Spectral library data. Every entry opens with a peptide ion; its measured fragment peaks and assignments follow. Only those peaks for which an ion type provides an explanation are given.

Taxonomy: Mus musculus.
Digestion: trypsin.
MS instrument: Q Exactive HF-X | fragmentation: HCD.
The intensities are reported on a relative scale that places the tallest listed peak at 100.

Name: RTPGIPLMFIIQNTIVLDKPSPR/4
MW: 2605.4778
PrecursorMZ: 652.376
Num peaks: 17
311.688 38 b6++
412.227 16 b4+
456.259 37 y4+
497.320 26 a5+
525.316 100 b5+
584.353 55 y5+
675.877 27 b12-NH3++
699.381 26 y6+
735.453 79 b7+
740.929 52 y13++
797.475 20 y14++
812.465 33 y7+
866.492 64 b8+
911.531 54 y8+
1013.560 45 b9+
1024.621 19 y9+
1126.657 21 b10+
How sure: confident